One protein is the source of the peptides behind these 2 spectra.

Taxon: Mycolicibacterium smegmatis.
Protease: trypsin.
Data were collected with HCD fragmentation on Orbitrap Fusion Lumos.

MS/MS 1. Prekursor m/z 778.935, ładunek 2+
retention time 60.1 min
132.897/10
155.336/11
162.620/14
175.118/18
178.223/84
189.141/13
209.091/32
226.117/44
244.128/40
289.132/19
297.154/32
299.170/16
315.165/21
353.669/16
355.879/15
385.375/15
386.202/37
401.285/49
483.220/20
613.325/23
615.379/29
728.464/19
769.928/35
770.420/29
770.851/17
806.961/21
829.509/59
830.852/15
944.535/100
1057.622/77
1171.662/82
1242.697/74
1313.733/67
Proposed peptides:
1. DKAANLDTIVDLLR (confidence 99%)
Interpreted peaks: 175.118 y1, 401.285 y3, 615.379 y5, 728.464 y6, 829.509 y7, 944.535 y8, 1057.622 y9, 1171.662 y10, 1242.697 y11, 1313.733 y12, 244.128 b2, 315.165 b3, 386.202 b4, 613.325 b6, 226.117 b2-18, 297.154 b3-18, 483.220 b5-17, 769.928 prec-18^2, 770.420 prec-17^2, 299.170 internal ANL

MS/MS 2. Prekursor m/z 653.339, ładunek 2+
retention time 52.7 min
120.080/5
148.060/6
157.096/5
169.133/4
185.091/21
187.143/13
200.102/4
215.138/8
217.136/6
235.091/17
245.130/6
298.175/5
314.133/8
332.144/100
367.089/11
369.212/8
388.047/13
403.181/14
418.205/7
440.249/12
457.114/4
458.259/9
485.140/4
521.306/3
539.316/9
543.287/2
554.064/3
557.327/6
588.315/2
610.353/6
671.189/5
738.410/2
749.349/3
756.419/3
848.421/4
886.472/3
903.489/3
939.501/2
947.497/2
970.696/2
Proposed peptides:
1. TLTAAVAQFAPSE (confidence 99%)
Interpreted peaks: 148.060 y1, 235.091 y2, 332.144 y3, 403.181 y4, 749.349 y7, 215.138 b2, 458.259 b5, 557.327 b6, 756.419 b8, 903.489 b9, 314.133 y3-18, 298.175 b3-18, 369.212 b4-18, 440.249 b5-18, 539.316 b6-18, 610.353 b7-18, 738.410 b8-18, 187.143 a2, 157.096 internal PS-28, 185.091 internal PS, 200.102 internal AQ, 418.205 internal AQFA, 120.080 imm(F)

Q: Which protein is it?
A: Nitrilase/cyanide hydratase and apolipoprotein N-acyltransferase (MSMEG_3347, A0QXL6).

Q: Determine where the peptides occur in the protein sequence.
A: TLTAAVAQFAPSE (2-14), DKAANLDTIVDLLR (15-28).

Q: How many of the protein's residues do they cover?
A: Coverage 10% (27/265 residues).